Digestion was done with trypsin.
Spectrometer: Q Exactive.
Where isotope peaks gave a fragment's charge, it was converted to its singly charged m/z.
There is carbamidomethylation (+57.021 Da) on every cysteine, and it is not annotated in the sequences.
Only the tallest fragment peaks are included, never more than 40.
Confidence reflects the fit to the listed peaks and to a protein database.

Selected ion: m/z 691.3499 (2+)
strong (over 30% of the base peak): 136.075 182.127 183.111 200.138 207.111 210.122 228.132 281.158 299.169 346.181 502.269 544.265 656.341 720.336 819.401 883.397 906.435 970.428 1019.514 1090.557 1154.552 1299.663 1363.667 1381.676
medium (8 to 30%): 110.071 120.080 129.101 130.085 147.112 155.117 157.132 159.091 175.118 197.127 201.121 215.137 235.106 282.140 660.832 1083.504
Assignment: QVALSYAM[Oxidation]GVGGGR (prob. 99%)
Mods: oxidation on M8
Molecular formula: C58H96N18O19S
Error: +2.4 ppm
Matched intensity: 74%
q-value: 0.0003
Measured neutral mass: 1380.685 Da
Peak identities: immonium Y = 136.075; y1 = 175.118; int. LS-18 = 183.111; a2 = 200.138; int. LS = 201.121; int. YA-28 = 207.111; b2-18 = 210.122; b2 = 228.132; int. YA = 235.106; b3-18 = 281.158; b3-17 = 282.140; b3 = 299.169; y4 = 346.181; y6 = 502.269; y8-64 = 656.341; y8 = 720.336; y9-64 = 819.401; y9 = 883.397; y10-64 = 906.435; y10 = 970.428; y11-64 = 1019.514; y11 = 1083.504; y12-64 = 1090.557; y12 = 1154.552; precursor = 1381.676